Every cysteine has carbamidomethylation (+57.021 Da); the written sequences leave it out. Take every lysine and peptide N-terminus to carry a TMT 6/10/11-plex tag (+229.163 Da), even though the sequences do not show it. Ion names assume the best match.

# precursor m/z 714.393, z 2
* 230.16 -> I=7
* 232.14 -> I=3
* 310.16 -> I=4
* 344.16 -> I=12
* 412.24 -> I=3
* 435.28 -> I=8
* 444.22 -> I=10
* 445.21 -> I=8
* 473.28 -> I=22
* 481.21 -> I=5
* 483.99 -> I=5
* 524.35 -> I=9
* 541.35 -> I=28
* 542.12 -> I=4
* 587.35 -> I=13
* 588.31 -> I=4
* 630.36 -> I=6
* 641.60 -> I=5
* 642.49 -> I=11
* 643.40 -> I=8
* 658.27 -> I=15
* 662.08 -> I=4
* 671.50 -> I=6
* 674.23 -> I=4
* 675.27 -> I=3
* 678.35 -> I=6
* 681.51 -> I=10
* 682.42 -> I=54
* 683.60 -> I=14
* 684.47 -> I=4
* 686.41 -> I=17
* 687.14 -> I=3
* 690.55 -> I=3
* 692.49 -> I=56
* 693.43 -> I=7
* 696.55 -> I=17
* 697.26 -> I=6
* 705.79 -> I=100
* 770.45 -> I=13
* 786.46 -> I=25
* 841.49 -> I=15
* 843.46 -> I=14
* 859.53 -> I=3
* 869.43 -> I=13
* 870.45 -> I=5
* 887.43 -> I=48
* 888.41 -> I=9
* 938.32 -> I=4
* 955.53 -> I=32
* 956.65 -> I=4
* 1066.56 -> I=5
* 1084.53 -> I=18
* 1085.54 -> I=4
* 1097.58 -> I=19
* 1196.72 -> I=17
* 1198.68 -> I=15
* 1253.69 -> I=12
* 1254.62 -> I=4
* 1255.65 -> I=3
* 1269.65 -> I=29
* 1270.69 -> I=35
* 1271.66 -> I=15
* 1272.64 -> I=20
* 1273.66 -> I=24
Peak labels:
m/z 232.14: y2
m/z 344.16: b1
m/z 412.24: y8-H2O++
m/z 444.22: y4
m/z 473.28: b2
m/z 524.35: y5-NH3
m/z 541.35: y5
m/z 587.35: b3
m/z 588.31: b3 isotope
m/z 630.36: a4
m/z 642.49: y6
m/z 658.27: b4
m/z 705.79: precursor-H2O++
m/z 770.45: y7
m/z 786.46: b5
m/z 841.49: y8
m/z 859.53: a6
m/z 869.43: b6-H2O
m/z 887.43: b6
m/z 888.41: b6 isotope
m/z 955.53: y9
m/z 956.65: y9 isotope
m/z 1066.56: y10-H2O
m/z 1084.53: y10
m/z 1085.54: y10 isotope
m/z 1097.58: b8
m/z 1196.72: b9
m/z 1253.69: b10
m/z 1254.62: b10 isotope
Best candidate: NENAQTPLVGR
Confidence: confident
Other contenders: -
Modifications: only the fixed ones
Formula: C57[13C]4H103N18[15N]O20
Monoisotopic mass: 1426.7731 Da
Explained intensity: 52%
Backbone bonds with an ion: 10 of 10

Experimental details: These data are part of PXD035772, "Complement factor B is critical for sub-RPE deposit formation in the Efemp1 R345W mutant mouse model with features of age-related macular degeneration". The analysed material came from Mus musculus. Enzyme used for proteolysis: trypsin. These are CID spectra acquired on Orbitrap Fusion Lumos. Fragment masses are of low resolution, good to about 0.5 m/z.